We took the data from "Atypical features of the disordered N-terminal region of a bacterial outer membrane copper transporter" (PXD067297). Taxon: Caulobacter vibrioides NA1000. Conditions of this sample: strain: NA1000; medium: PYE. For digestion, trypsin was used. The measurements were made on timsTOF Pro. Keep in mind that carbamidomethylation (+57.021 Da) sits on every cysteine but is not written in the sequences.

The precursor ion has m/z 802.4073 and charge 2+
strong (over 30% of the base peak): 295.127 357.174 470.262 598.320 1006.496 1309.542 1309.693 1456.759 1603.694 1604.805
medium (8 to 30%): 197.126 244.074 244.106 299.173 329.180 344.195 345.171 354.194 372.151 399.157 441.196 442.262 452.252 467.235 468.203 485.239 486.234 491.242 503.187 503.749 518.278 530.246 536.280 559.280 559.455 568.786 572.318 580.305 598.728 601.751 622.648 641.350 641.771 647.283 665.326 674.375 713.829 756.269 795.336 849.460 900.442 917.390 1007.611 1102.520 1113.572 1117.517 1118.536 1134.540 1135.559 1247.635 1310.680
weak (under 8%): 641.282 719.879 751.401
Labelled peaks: y8 1006.50, b5 470.26, b12 1309.69, b6 598.32, b4 357.17, b13 1456.76, y2 295.13, b10 1113.57, y4 491.24, b6-H2O 580.31, y9 1134.54, a4 329.18, a5 442.26, y9-NH3 2+ 559.28, y10 1247.64, y9-NH3 1117.52, b5-H2O 452.25, int(PV) 197.13, int(FPV) 344.20, y8 2+ 503.75, b13-H2O 2+ 719.88
Likeliest peptide: AGDLIQPDRFPVFE
Estimated confidence: probable, 85%
Formula: C74H110N18O22 | Calculated monoisotopic mass: 1602.8042 Da | Error: -2.6 ppm | Share of listed intensity explained: 54% | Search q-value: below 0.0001 | From protein: Octanoyltransferase (lipB, Q9A6B8) | Protein's organism: Caulobacter vibrioides | Neutral mass: 1602.800 Da